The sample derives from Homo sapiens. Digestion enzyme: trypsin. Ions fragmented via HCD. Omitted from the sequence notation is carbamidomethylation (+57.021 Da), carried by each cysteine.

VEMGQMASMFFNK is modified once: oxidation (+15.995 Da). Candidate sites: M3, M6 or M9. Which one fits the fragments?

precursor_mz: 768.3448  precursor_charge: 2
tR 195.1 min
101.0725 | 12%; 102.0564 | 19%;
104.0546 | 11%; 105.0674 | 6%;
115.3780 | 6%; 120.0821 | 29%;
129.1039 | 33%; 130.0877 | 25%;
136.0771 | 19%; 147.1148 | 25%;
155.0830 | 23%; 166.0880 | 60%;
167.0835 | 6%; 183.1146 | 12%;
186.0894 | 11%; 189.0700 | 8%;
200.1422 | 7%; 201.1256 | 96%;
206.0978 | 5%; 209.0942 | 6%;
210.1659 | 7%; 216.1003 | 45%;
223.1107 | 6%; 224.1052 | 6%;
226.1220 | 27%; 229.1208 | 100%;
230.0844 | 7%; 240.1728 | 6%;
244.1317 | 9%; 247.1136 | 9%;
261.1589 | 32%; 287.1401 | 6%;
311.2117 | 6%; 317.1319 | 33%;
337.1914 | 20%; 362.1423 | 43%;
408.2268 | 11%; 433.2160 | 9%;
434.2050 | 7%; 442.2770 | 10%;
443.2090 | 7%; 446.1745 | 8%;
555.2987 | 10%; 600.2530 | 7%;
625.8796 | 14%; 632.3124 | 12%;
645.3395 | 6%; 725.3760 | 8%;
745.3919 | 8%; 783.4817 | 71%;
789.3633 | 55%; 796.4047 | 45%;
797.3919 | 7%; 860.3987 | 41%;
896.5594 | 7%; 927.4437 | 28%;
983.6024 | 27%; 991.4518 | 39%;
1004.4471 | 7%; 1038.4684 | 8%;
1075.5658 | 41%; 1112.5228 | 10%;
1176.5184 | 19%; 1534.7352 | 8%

Placement on M9 fits y6 at 789.3633 and y7 at 860.3987; placement on M6 does not. It is M9, and not M3, that fits y6 at 789.3633, y7 at 860.3987 and y8 at 991.4518. site: M9 | peptide: VEMGQMASM[+15.9949]FFNK.

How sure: 99%
Ion assignments: 101.0725 imm Q | 102.0564 imm E | 104.0546 imm M | 120.0821 imm F | 129.1039 y1-H2O | 130.0877 y1-NH3 | 147.1148 y1 | 201.1256 a2 | 229.1208 b2 | 244.1317 y2-NH3 | 261.1589 y2 | 317.1319 int. MGQ | 408.2268 y3 | 446.1745 int. EMGQ | 555.2987 y4 | 789.3633 y6 | 796.4047 y7-CH4SO | 860.3987 y7 | 927.4437 y8-CH4SO | 991.4518 y8 | 1176.5184 y10